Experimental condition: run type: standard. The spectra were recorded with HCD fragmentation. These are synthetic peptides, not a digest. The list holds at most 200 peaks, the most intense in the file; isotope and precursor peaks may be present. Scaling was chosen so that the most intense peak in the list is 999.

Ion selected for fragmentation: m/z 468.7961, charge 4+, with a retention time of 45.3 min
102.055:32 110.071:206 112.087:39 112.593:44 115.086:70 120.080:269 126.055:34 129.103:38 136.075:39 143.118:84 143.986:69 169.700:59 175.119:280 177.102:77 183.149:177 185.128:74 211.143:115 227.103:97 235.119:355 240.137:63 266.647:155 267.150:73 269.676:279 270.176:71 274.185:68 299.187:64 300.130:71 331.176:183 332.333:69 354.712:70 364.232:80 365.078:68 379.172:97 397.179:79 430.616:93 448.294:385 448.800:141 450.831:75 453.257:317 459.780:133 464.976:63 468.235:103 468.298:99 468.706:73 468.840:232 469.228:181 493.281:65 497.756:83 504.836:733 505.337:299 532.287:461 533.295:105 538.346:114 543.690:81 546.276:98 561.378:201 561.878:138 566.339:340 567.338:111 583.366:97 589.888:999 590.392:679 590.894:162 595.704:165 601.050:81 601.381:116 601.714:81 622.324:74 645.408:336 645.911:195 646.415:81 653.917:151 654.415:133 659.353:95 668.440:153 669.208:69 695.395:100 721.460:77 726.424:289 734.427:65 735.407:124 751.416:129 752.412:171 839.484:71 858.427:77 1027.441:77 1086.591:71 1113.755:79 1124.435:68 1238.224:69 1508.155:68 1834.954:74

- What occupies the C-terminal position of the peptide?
  R, arginine.

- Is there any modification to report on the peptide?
  No, none to report.

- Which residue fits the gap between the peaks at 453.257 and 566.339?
  The distance between the peaks is 113.082, which fits the residue mass of leucine or isoleucine (L/I), 113.084.

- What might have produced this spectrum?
  AARPGLQGLLARPVLALR [firm]

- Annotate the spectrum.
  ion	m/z
Imm-R-NH3	112.087
a2	115.086
y1	175.119
y8++	448.294
y8++ iso1	448.800
b5	453.257
y9++	504.836
y9++ iso1	505.337
a6	538.346
y10++	561.378
y10++ iso1	561.878
b6	566.339
b6 iso1	567.338
y11++	589.888
y11++ iso1	590.392
y11++ iso2	590.894
y17+++	601.050
y17+++ iso1	601.381
y17+++ iso2	601.714
y12-NH3++	645.408
y12-NH3++ iso1	645.911
y12-NH3++ iso2	646.415
y12++	653.917
y12++ iso1	654.415
y6	668.440
b8	751.416